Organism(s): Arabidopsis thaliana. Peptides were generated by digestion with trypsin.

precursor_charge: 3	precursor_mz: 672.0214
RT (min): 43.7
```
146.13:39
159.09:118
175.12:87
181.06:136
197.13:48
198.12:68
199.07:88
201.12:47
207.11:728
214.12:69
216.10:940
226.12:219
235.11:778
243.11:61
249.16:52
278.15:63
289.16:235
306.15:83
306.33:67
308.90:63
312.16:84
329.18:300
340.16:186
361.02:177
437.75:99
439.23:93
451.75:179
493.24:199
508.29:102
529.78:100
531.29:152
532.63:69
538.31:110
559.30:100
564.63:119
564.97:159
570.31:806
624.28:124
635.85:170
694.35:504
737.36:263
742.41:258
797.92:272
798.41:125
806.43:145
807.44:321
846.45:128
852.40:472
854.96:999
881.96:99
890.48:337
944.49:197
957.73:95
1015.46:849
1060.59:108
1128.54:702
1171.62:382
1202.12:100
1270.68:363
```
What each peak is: y1 +R (175.12); y2 +N (289.16); y4 +IE (531.29); y5 +Y (694.35); y6 +L (807.44); y7 +H (944.49); y8^2 +N (529.78); y9 +L (1171.62); y10 +V (1270.68); y10^2 (635.85); y12^2 +NV (742.41); y13^2 +Q (806.43); y14^2 +P (854.96); y14^3 (570.31); y15^2 +A (890.48); b2 +AY (235.11); b3 +A (306.15); y13-NH3^2 (797.92); y14-NH3^2 (846.45); y15-NH3^2 (881.96); a2 (207.11); a3 (278.15); internal-PQ-CO (198.12); internal-NV (214.12); internal-PQ (226.12); internal-QN (243.11); internal-PQN (340.16); internal-PQNV (439.23)
Potential peptides:
- AYAPQNVVLNHLYIENR (99%)
Precursor error: -0.4 ppm
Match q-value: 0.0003
Source protein: SNF1-related protein kinase regulatory subunit beta-3 (KINB3, Q9ZUU8)
Residues: 62-78
Species: Arabidopsis thaliana
Neutral mass: 2013.042 Da
Peptide ends: one end was not made by the enzyme